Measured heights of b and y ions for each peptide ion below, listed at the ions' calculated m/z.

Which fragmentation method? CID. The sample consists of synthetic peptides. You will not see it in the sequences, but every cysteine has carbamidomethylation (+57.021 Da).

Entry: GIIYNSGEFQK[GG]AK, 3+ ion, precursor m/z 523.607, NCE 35
> mz 699.8542 intensity 1000 <y11++>
> mz 643.3122 intensity 550 <y10++>
> mz 171.1128 intensity 50 <b2+>
> mz 284.1969 intensity 50 <b3+>
> mz 561.3031 intensity 50 <b5+>
> mz 504.7591 intensity 20 <y8++>
> mz 447.2602 intensity 10 <b4+>

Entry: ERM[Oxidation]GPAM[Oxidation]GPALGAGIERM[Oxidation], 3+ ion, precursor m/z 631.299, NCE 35
> mz 544.2819 intensity 1000 <y11++>
> mz 572.2679 intensity 960 <b11++>
> mz 749.3610 intensity 880 <y7+>
> mz 621.3025 intensity 350 <y5+>
> mz 692.3396 intensity 290 <y6+>
> mz 515.7259 intensity 220 <b10++>
> mz 600.7786 intensity 190 <b12++>
> mz 564.2810 intensity 180 <y4+>
> mz 805.3331 intensity 180 <b7+>
> mz 862.4451 intensity 180 <y8+>
> mz 863.9218 intensity 160 <b17++>
> mz 403.1702 intensity 150 <b7++>
> mz 451.1969 intensity 150 <y3+>
> mz 721.3500 intensity 150 <b15++>
> mz 1087.5564 intensity 150 <y11+>
> mz 664.8079 intensity 140 <b14++>
> mz 587.2606 intensity 90 <b5+>
> mz 617.7996 intensity 70 <y12++>
> mz 431.6809 intensity 60 <b8++>
> mz 322.1544 intensity 40 <y2+>
> mz 375.1842 intensity 40 <y7++>
> mz 480.2073 intensity 40 <b9++>
> mz 658.2977 intensity 40 <b6+>
> mz 785.8713 intensity 40 <b16++>
> mz 803.8729 intensity 40 <y16++>
> mz 1030.4445 intensity 40 <b10+>
> mz 433.1864 intensity 30 <b3+>
> mz 467.2448 intensity 30 <y9++>
> mz 490.2079 intensity 30 <b4+>
> mz 730.3552 intensity 30 <y15++>
> mz 282.6441 intensity 20 <y4++>
> mz 286.1510 intensity 20 <b2+>
> mz 311.1549 intensity 20 <y5++>
> mz 346.6734 intensity 20 <y6++>
> mz 636.2972 intensity 20 <b13++>
> mz 701.8445 intensity 20 <y14++>
> mz 933.4822 intensity 20 <y9+>
> mz 959.4073 intensity 20 <b9+>
> mz 226.1021 intensity 10 <y3++>
> mz 653.3181 intensity 10 <y13++>
> mz 1143.5286 intensity 10 <b11+>

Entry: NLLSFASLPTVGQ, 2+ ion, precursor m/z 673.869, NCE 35
> mz 501.2667 intensity 1000 <y5+>
> mz 846.4720 intensity 490 <b8+>
> mz 701.3828 intensity 380 <y7+>
> mz 646.3559 intensity 290 <b6+>
> mz 614.3508 intensity 230 <y6+>
> mz 772.4199 intensity 180 <y8+>
> mz 733.3879 intensity 130 <b7+>
> mz 1143.6409 intensity 130 <b11+>
> mz 1006.5204 intensity 90 <y10+>
> mz 919.4883 intensity 60 <y9+>
> mz 341.2183 intensity 40 <b3+>
> mz 575.3188 intensity 40 <b5+>
> mz 428.2504 intensity 30 <b4+>
> mz 1200.6624 intensity 30 <b12+>
> mz 204.0979 intensity 20 <y2+>
> mz 303.1663 intensity 20 <y3+>
> mz 1044.5724 intensity 20 <b10+>

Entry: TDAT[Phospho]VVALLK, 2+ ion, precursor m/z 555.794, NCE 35
> mz 543.3865 intensity 1000 <y5+>
> mz 444.3181 intensity 530 <y4+>
> mz 894.5060 intensity 330 <y8+>
> mz 642.4549 intensity 260 <y6+>
> mz 217.0819 intensity 220 <b2+>
> mz 260.1969 intensity 200 <y2+>
> mz 373.2809 intensity 140 <y3+>
> mz 823.4689 intensity 130 <y7+>
> mz 447.7566 intensity 120 <y8++>
> mz 964.4751 intensity 120 <b9+>
> mz 288.1190 intensity 110 <b3+>
> mz 469.1330 intensity 100 <b4+>
> mz 505.2701 intensity 100 <y9++>
> mz 851.3911 intensity 100 <b8+>
> mz 412.2381 intensity 60 <y7++>
> mz 738.3069 intensity 60 <b7+>
> mz 568.2014 intensity 50 <b5+>
> mz 667.2698 intensity 40 <b6+>
> mz 272.1969 intensity 30 <y5++>
> mz 1009.5330 intensity 20 <y9+>

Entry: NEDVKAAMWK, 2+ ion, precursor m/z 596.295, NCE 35
> mz 734.4018 intensity 1000 <y6+>
> mz 948.4971 intensity 933 <y8+>
> mz 833.4702 intensity 767 <y7+>
> mz 359.1198 intensity 667 <b3+>
> mz 606.3068 intensity 667 <y5+>
> mz 474.7522 intensity 567 <y8++>
> mz 244.0928 intensity 500 <b2+>
> mz 1045.4772 intensity 367 <b9+>
> mz 333.1921 intensity 333 <y2+>
> mz 458.1881 intensity 333 <b4+>
> mz 535.2697 intensity 333 <y4+>
> mz 539.2735 intensity 333 <y9++>
> mz 859.3978 intensity 333 <b8+>
> mz 464.2326 intensity 300 <y3+>
> mz 417.2387 intensity 233 <y7++>
> mz 728.3574 intensity 200 <b7+>
> mz 430.2025 intensity 167 <b8++>
> mz 523.2422 intensity 100 <b9++>
> mz 586.2831 intensity 100 <b5+>
> mz 657.3203 intensity 100 <b6+>
> mz 367.7045 intensity 67 <y6++>

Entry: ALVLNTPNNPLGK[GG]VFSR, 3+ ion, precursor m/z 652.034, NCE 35
> mz 779.4102 intensity 1000 <y13++>
> mz 835.9523 intensity 850 <y14++>
> mz 671.8649 intensity 570 <y11++>
> mz 722.3888 intensity 430 <y12++>
> mz 885.4865 intensity 300 <y15++>
> mz 284.1969 intensity 170 <b3+>
> mz 509.2956 intensity 120 <y8++>
> mz 807.4471 intensity 100 <y6+>
> mz 397.2809 intensity 70 <b4+>
> mz 612.3715 intensity 60 <b6+>
> mz 409.2194 intensity 50 <y3+>
> mz 508.2878 intensity 50 <y4+>
> mz 511.3239 intensity 50 <b5+>
> mz 404.2272 intensity 30 <y6++>
> mz 566.3171 intensity 30 <y9++>
> mz 623.3386 intensity 30 <y10++>
> mz 185.1284 intensity 20 <b2+>
> mz 262.1510 intensity 20 <y2+>
> mz 750.4257 intensity 20 <y5+>
> mz 920.5312 intensity 20 <y7+>
> mz 937.5101 intensity 20 <b9+>
> mz 1017.5840 intensity 20 <y8+>

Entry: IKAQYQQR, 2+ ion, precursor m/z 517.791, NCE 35
> mz 793.3951 intensity 1000 <y6+>
> mz 461.2487 intensity 490 <y7++>
> mz 722.3580 intensity 170 <y5+>
> mz 594.2994 intensity 140 <y4+>
> mz 242.1863 intensity 110 <b2+>
> mz 431.2361 intensity 50 <y3+>
> mz 313.2234 intensity 30 <b3+>
> mz 175.1190 intensity 20 <y1+>
> mz 303.1775 intensity 20 <y2+>
> mz 441.2820 intensity 20 <b4+>
> mz 732.4039 intensity 20 <b6+>
> mz 860.4625 intensity 20 <b7+>
> mz 921.4901 intensity 20 <y7+>
> mz 397.2012 intensity 10 <y6++>
> mz 604.3453 intensity 10 <b5+>

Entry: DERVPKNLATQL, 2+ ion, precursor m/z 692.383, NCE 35
> mz 634.8697 intensity 1000 <y11++>
> mz 500.2463 intensity 230 <b4+>
> mz 1023.5582 intensity 200 <b9+>
> mz 570.3484 intensity 150 <y10++>
> mz 884.5200 intensity 140 <y8+>
> mz 626.8359 intensity 120 <b11++>
> mz 952.5211 intensity 120 <b8+>
> mz 401.1779 intensity 110 <b3+>
> mz 725.3940 intensity 90 <b6+>
> mz 839.4370 intensity 60 <b7+>
> mz 1124.6058 intensity 60 <b10+>
> mz 361.2082 intensity 50 <y3+>
> mz 545.3293 intensity 40 <y5+>
> mz 983.5884 intensity 40 <y9+>
> mz 260.1605 intensity 30 <y2+>
> mz 562.8066 intensity 30 <b10++>
> mz 432.2453 intensity 20 <y4+>
> mz 512.2827 intensity 20 <b9++>
> mz 597.2991 intensity 20 <b5+>
> mz 659.3723 intensity 20 <y6+>